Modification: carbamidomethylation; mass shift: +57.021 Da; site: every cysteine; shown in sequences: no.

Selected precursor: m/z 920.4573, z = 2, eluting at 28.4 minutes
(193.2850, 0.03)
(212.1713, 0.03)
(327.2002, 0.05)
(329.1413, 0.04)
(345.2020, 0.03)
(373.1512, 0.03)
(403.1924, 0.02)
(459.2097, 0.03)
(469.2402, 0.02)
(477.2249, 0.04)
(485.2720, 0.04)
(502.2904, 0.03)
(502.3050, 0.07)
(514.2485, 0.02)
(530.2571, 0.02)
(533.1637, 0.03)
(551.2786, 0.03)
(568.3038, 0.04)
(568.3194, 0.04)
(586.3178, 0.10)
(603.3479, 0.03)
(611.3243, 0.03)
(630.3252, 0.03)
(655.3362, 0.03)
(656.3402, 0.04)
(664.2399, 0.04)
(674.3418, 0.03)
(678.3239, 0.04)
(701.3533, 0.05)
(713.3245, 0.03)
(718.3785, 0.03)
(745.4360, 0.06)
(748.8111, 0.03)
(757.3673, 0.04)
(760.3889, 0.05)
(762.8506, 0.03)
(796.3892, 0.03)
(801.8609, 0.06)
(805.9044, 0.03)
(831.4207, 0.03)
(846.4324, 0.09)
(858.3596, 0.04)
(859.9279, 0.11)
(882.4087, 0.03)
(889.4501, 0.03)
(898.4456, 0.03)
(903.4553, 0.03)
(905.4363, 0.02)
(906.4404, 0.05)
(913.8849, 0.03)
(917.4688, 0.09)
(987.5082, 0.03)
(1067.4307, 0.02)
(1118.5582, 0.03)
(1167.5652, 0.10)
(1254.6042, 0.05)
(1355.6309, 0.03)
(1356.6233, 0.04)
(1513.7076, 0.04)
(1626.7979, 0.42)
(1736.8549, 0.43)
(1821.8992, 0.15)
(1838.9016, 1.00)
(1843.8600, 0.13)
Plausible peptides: {"NVIGTTSSYAQDTNQLK": "near certain, 99%"}
Mods: none
Calculated mass: 1838.9010 Da
Mass error: -0.5 ppm
Bond coverage: 11 of 16
Neutral mass: 1838.900 Da
Specificity: one end was not made by the enzyme
Order taken from the database: N1-V2, G4-T5, N14-K17
Fragment assignments:
| m/z | ion |
|---|---|
| 327.2002 | b3 |
| 485.2720 | b5 |
| 502.3050 | y4 |
| 568.3038 | b6-18 |
| 586.3178 | b6 |
| 603.3479 | y5 |
| 655.3362 | b7-18 |
| 678.3239 | y12^2+ |
| 701.3533 | y6-17 |
| 718.3785 | y6 |
| 757.3673 | y14^2+ |
| 760.3889 | b8 |
| 846.4324 | y7 |
| 905.4363 | b9-18 |
| 917.4688 | y8 |
| 1167.5652 | y10 |
| 1254.6042 | y11 |
| 1355.6309 | y12 |
| 1356.6233 | y12 isotope |
| 1513.7076 | y14 |
| 1626.7979 | y15 |

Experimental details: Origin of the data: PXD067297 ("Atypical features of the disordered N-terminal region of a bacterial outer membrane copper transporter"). The sample comes from Caulobacter vibrioides NA1000. enzyme=trypsin. Acquisition was done on timsTOF Pro.